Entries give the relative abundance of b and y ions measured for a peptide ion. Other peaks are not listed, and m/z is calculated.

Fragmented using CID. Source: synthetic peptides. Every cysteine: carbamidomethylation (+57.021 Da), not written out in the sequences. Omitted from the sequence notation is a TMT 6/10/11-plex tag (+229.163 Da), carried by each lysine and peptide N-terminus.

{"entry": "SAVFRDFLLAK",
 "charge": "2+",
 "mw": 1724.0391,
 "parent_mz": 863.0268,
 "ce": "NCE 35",
 "peakList": [[317.202, 5, "b1"], [376.276, 38, "y1"], [388.239, 11, "b2"], [447.313, 32, "y2"], [453.256, 4, "b6++"], [487.308, 18, "b3"], [546.342, 2, "y7++"], [560.397, 24, "y3"], [583.332, 4, "b8++"], [619.877, 3, "y8++"], [634.376, 11, "b4"], [639.874, 11, "b9++"], [669.411, 4, "y9++"], [673.481, 12, "y4"], [675.393, 12, "b10++"], [704.929, 8, "y10++"], [790.477, 20, "b5"], [820.549, 100, "y5"], [905.504, 73, "b6"], [935.576, 28, "y6"], [1052.573, 5, "b7"], [1091.677, 3, "y7"], [1165.657, 17, "b8"], [1238.746, 8, "y8"], [1278.741, 25, "b9"], [1337.814, 3, "y9"], [1349.778, 27, "b10"], [1408.851, 4, "y10"]]}

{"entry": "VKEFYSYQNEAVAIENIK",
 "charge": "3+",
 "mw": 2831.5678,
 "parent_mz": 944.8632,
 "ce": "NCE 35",
 "peakList": [[376.276, 12, "y1"], [408.273, 2, "b3++"], [481.807, 1, "b4++"], [489.360, 5, "y2"], [563.339, 4, "b5++"], [603.403, 16, "y3"], [606.855, 3, "b6++"], [688.387, 4, "b7++"], [732.445, 34, "y4"], [752.416, 19, "b8++"], [809.438, 22, "b9++"], [810.943, 5, "y12++"], [815.539, 2, "b3"], [845.529, 29, "y5"], [873.959, 74, "b10++"], [909.477, 100, "b11++"], [916.567, 52, "y6"], [959.012, 61, "b12++"], [962.608, 2, "b4"], [994.530, 88, "b13++"], [1015.635, 17, "y7"], [1051.072, 29, "b14++"], [1086.672, 12, "y8"], [1115.593, 20, "b15++"], [1125.671, 4, "b5"], [1172.615, 14, "b16++"], [1212.703, 2, "b6"], [1215.715, 5, "y9"], [1229.157, 21, "b17++"], [1252.676, 1, "y17++"], [1329.758, 5, "y10"], [1375.766, 4, "b7"], [1457.816, 1, "y11"], [1503.825, 3, "b8"]]}

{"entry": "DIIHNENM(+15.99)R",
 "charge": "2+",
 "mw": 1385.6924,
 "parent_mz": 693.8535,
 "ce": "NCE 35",
 "peakList": [[345.197, 100, "b1"], [458.281, 67, "b2"], [571.365, 100, "b3"], [708.424, 33, "b4"], [816.342, 67, "y6"], [929.426, 33, "y7"], [951.510, 67, "b6"], [1042.510, 33, "y8"]]}